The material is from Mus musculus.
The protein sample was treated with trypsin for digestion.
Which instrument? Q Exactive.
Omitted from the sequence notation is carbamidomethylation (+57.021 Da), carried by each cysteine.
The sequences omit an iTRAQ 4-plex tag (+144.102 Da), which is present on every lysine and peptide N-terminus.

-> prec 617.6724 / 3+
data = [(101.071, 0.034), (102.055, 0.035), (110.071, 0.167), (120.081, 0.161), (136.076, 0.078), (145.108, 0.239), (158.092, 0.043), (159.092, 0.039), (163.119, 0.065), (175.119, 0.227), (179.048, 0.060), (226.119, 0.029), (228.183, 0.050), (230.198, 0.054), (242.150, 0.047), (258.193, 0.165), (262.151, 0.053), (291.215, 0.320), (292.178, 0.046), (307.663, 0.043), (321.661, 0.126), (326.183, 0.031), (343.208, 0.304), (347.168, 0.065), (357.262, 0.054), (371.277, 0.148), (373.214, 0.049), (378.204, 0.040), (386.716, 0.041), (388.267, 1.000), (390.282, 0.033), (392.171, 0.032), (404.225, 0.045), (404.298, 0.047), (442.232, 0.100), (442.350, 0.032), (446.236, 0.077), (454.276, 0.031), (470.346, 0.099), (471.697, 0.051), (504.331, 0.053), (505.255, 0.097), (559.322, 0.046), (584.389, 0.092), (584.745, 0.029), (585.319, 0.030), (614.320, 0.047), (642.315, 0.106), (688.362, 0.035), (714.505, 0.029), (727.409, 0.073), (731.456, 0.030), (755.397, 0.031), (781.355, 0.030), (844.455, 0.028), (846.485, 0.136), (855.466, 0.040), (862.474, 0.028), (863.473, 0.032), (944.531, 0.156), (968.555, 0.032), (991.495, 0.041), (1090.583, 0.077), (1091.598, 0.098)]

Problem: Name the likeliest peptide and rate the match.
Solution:
  CSIHLQLQGLVDPAR, probability 0.99

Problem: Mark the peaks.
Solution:
ion	m/z
y1	175.119
y3	343.208
y7	727.409
y8	855.466
y9	968.555
b2	392.171
b3	505.255
b4	642.315
b4^2	321.661
b5	755.397
b5^2	378.204
b6^2	442.232
y1-NH3	158.092
y3-NH3	326.183
a4	614.320
Imm-Q	101.071
Imm-H	110.071
intact tag	145.108

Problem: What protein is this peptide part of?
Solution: Valine--tRNA ligase (Vars1, Q9Z1Q9), residues 1184 to 1198.

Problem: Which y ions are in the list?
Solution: y1, y3, y7, y8 and y9.